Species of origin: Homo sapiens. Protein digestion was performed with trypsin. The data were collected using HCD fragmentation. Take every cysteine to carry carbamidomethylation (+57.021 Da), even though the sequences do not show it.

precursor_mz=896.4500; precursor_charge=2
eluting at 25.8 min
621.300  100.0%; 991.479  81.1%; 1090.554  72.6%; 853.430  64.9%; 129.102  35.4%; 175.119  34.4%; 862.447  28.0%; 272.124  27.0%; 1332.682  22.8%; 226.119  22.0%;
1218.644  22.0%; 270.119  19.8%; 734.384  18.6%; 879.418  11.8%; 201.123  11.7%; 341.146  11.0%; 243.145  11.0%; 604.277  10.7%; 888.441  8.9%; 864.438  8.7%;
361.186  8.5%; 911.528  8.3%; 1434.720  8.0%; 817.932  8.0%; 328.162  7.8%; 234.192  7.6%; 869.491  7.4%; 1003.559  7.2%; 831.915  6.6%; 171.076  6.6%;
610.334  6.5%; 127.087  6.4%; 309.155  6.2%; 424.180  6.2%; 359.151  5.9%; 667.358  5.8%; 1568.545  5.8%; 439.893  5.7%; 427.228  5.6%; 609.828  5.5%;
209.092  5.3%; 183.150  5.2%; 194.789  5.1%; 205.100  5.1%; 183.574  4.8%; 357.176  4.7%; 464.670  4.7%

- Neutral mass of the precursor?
  Neutral mass: 1790.885 Da; formula: (m/z − 1.00728) × 2.

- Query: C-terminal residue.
  R, that is, arginine.

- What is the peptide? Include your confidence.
  [+43.0058]-DISTNKVEQIPYGER (99%)

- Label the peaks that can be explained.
  175.119 is y(1), 361.186 is y(3), 621.300 is y(5), 734.384 is y(6), 862.447 is y(7), 991.479 is y(8), 1090.554 is y(9), 1218.644 is y(10), 609.828 is y(10)^2+, 1332.682 is y(11), 272.124 is b(2), 359.151 is b(3), 604.277 is y(5)-17, 341.146 is b(3)-18, 201.123 is internal IS, 243.145 is internal NK, 357.176 is internal VEQ, 610.334 is y(10)^2+ 13C

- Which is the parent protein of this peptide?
  YLP motif-containing protein 1 (YLPM1, P49750), residues 1647 to 1661.